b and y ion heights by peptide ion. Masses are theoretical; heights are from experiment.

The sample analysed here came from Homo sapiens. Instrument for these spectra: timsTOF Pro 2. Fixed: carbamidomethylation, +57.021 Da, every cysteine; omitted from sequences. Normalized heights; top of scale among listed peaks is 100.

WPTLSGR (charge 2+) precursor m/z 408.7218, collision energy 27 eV
319.172 50 y(3)
385.187 32 b(3)
432.257 30 y(4)
498.271 59 b(4)
533.304 56 y(5)
630.357 100 y(6)

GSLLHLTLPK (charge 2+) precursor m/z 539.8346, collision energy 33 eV
508.288 100 b(5)
571.381 99 y(5)
621.372 49 b(6)
708.440 86 y(6)
934.608 92 y(8)

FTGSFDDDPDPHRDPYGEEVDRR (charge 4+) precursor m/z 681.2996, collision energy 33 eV
249.123 50 b(2)
331.220 42 y(2)
393.177 27 b(4)
560.773 100 y(9)(2+)
618.286 54 y(10)(2+)
674.358 14 y(5)
813.393 56 y(13)(2+)
885.326 29 b(8)
982.379 4 b(9)
1097.406 31 b(10)

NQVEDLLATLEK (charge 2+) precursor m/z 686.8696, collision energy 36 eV
243.109 70 b(2)
342.177 35 b(3)
389.239 40 y(3)
490.287 94 y(4)
561.324 31 y(5)
586.247 29 b(5)
674.408 100 y(6)
699.331 40 b(6)
787.492 39 y(7)
812.415 51 b(7)
883.452 68 b(8)
902.519 79 y(8)
1031.562 91 y(9)
1130.630 52 y(10)

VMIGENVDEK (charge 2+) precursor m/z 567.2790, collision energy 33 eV
231.116 1 b(2)
276.155 7 y(2)
344.200 8 b(3)
391.182 20 y(3)
401.222 8 b(4)
490.251 22 y(4)
530.264 4 b(5)
604.294 24 y(5)
644.307 4 b(6)
733.336 19 y(6)
790.358 100 y(7)
858.403 4 b(8)
903.442 94 y(8)
1034.482 17 y(9)

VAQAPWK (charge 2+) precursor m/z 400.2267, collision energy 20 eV
299.171 28 b(3)
333.192 35 y(2)
370.208 26 b(4)
430.245 28 y(3)
501.282 48 y(4)
629.341 94 y(5)
653.341 14 b(6)
700.378 100 y(6)

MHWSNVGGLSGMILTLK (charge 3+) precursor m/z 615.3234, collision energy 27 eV
260.197 59 y(2)
431.757 86 y(8)(2+)
435.190 96 b(8)(2+)
474.329 74 y(4)
488.299 71 y(9)(2+)
516.810 68 y(10)(2+)
535.248 81 b(10)(2+)
587.413 63 y(5)
594.855 54 y(12)(2+)
629.279 62 b(12)(2+)
656.261 48 b(5)
718.453 98 y(6)
755.329 61 b(6)
775.475 88 y(7)
792.887 92 b(15)(2+)
812.351 61 b(7)
862.507 100 y(8)
869.372 48 b(8)
975.591 28 y(9)
982.456 65 b(9)
1032.612 47 y(10)
1089.634 31 y(11)

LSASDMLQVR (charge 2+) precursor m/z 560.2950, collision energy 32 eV
402.246 56 y(3)
474.219 24 b(5)
515.330 39 y(4)
646.370 39 y(5)
761.397 63 y(6)
848.429 100 y(7)
919.467 48 y(8)
1006.499 26 y(9)

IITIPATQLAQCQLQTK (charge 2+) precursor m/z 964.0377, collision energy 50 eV
227.175 65 b(2)
328.223 89 b(3)
376.219 75 y(3)
441.307 100 b(4)
489.303 63 y(4)
617.362 97 y(5)
777.392 57 y(6)
838.503 70 b(8)
905.451 80 y(7)
976.488 58 y(8)
1022.624 41 b(10)
1089.572 66 y(9)
1217.631 62 y(10)
1310.714 20 b(12)
1486.768 39 y(13)

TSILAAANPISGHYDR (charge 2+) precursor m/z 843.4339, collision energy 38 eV
290.146 71 y(2)
302.171 61 b(3)
415.255 66 b(4)
486.292 92 b(5)
557.329 72 b(6)
590.268 60 y(4)
628.366 71 b(7)
647.290 97 y(5)
734.322 69 y(6)
742.409 81 b(8)
847.406 61 y(7)
944.458 74 y(8)
1039.578 43 b(11)
1058.501 65 y(9)
1096.600 39 b(12)
1129.538 42 y(10)
1200.576 100 y(11)
1233.659 76 b(13)
1271.613 29 y(12)
1384.697 39 y(13)

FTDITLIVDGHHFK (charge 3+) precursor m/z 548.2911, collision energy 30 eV
364.150 20 b(3)
431.240 78 y(3)
533.296 56 y(9)(2+)
568.299 93 y(4)
578.282 75 b(5)
583.819 100 y(10)(2+)
740.347 86 y(6)
839.416 72 y(7)
952.500 45 y(8)
1166.632 13 y(10)

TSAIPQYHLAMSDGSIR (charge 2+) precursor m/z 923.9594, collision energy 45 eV
288.203 100 y(2)
432.257 85 y(4)
547.283 72 y(5)
634.315 56 y(6)
765.356 49 y(7)
836.393 59 y(8)
898.442 6 b(8)
949.477 45 y(9)
1011.526 23 b(9)
1086.536 7 y(10)
1213.603 28 b(11)
1474.711 53 y(13)

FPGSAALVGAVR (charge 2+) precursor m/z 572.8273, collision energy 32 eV
402.246 55 y(4)
460.219 39 b(5)
501.314 53 y(5)
531.256 41 b(6)
614.398 53 y(6)
644.340 9 b(7)
685.436 94 y(7)
756.473 22 y(8)
843.505 100 y(9)
871.467 39 b(10)
900.526 85 y(10)
997.579 83 y(11)